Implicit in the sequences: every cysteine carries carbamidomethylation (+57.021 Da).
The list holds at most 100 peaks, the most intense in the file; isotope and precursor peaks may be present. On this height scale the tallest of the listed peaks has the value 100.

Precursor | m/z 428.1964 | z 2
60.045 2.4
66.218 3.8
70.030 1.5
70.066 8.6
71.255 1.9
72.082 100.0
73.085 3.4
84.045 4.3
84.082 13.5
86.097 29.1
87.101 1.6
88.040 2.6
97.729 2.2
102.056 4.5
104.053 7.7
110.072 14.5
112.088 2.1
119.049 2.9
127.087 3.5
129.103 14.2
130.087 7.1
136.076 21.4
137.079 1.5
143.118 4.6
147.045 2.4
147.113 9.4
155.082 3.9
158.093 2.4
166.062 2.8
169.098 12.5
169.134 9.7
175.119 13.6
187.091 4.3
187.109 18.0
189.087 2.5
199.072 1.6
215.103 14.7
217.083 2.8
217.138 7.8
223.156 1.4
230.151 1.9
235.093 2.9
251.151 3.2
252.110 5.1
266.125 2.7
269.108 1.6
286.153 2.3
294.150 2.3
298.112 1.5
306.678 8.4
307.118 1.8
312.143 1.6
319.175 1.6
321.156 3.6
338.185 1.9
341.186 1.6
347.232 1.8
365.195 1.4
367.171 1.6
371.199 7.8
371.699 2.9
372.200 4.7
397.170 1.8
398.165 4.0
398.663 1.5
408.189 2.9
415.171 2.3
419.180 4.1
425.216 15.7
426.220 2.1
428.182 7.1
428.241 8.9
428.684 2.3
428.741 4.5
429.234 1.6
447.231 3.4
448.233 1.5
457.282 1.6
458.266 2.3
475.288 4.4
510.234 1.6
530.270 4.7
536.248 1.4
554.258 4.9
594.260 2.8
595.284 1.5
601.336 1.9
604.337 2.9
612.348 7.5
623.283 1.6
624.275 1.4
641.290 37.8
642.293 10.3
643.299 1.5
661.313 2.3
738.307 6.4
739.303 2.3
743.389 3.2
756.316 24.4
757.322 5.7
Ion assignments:
  60.045 imm. S
  72.082 imm. V
  73.085 imm. V isotope
  84.045 imm. E-H2O
  88.040 imm. D
  102.056 imm. E
  112.088 imm. R-NH3
  136.076 imm. Y
  137.079 imm. Y isotope
  158.093 y(1)-NH3
  175.119 y(1)
  187.109 a(2)
  189.087 internal SE-CO
  199.072 internal SE-H2O
  215.103 b(2)
  217.083 internal SE
  312.143 y(5)-H2O++
  321.156 y(2)-NH3
  338.185 y(2)
  408.189 y(3)-NH3
  425.216 y(3)
  426.220 y(3) isotope
  536.248 y(4)-H2O
  554.258 y(4)
  623.283 y(5)-H2O
  641.290 y(5)
  642.293 y(5) isotope
  643.299 y(5) 2nd isotope
  738.307 y(6)-H2O
  756.316 y(6)
  757.322 y(6) isotope
What it could be:
1) VDSESYR [0.99]
Modifications: none; Calculated mass: 854.3770 Da; Cleavages seen: 6 of 6; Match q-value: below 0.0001; Source protein: Enolase-phosphatase E1 (Enoph1, Q8BGB7); Species: Mus musculus
Looks chimeric with: IMHQTVK, charge 2, m/z 428.74; its peaks: y(1) 147.113, y(3) 347.232, y(4) 475.288, y(5) 612.348, y(6) 743.389

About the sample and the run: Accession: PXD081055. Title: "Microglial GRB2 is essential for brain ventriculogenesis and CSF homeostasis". Sample source (organism): Mus musculus. The sample: material: whole brain; genotype: wild type (Grb2 fl/fl control). Proteins were subjected to digestion with trypsin. Tandem mass spectra were obtained on Q Exactive Plus by means of HCD fragmentation.